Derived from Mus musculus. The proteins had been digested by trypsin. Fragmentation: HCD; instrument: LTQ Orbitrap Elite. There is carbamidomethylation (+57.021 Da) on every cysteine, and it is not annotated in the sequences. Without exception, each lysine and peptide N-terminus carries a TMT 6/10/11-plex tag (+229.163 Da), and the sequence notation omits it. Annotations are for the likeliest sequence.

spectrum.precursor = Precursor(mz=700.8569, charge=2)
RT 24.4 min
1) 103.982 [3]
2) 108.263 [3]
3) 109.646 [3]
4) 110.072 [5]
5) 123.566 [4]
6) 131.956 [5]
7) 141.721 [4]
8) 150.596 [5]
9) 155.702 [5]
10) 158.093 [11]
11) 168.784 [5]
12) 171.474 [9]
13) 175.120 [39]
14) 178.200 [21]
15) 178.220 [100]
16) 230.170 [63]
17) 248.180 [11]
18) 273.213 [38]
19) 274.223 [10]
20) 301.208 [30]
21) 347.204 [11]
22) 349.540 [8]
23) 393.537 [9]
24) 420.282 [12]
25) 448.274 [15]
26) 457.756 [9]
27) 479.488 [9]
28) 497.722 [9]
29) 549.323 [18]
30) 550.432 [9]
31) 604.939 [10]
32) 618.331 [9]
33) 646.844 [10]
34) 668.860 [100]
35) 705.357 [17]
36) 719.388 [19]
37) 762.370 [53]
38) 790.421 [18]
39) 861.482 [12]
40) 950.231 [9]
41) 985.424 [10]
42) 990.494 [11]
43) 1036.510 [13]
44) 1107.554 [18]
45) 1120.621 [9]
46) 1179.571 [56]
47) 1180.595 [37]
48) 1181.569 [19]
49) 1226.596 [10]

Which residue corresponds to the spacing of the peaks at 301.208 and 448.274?
The distance between the peaks is 147.066, which fits the residue mass of phenylalanine (F), 147.068.

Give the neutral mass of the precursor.
The m/z less the proton mass (1.00728), all multiplied by 2, is 1399.699 Da.

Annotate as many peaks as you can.
175.120 = y1 +R; 347.204 = y3 +TA; 705.357 = y7; 301.208 = b1 +A; 448.274 = b2 +F; 549.323 = b3 +T; 1226.596 = b10; 158.093 = y1-NH3; 1036.510 = b8-H2O; 273.213 = a1; 420.282 = a2; 668.860 = precursor-CH4SO(2+); 230.170 = intact tag

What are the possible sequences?
AFTM(ox)SAAETAR
Posterior probability: 0.99